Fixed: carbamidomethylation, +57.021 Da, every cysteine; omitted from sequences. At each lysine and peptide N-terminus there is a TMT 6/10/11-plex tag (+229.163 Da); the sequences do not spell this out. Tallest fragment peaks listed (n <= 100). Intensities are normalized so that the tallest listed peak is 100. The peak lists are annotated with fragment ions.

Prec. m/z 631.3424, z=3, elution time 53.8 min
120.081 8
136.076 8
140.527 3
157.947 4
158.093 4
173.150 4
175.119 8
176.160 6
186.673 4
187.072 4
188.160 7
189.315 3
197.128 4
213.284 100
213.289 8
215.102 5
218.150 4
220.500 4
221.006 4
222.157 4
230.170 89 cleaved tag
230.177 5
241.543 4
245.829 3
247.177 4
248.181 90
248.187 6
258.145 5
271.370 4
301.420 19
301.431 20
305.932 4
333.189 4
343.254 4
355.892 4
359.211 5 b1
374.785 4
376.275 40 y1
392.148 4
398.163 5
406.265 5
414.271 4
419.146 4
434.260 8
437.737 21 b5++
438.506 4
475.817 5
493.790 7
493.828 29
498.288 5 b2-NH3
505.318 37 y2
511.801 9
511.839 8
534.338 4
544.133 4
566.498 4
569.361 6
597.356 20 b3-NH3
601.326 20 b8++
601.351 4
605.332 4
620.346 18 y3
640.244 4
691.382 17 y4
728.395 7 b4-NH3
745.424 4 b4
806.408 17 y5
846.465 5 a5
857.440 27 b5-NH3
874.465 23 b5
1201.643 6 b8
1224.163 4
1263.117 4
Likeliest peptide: ERVMEIVDADEK (90%)
Elemental formula: C75[13C]8H140N18[15N]2O27S; Error: -3.8 ppm; Intensity explained: 42%; Backbone bonds with an ion: 8 of 11; Precursor neutral mass: 1891.005 Da; Stretches of unproven order: R2-M4, I6-V7

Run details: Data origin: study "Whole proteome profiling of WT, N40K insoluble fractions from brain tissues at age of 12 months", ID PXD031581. Taxonomy: Mus musculus. Sample details: run type: fraction series; material: hippocampus; time: 12 months of age; extract: RIPA-insoluble fraction (8 M urea, 2% SDS); tmt mix: wild type and N40K transgenic; fraction: 28. Digested with trypsin. Measured on Q Exactive HF (HCD).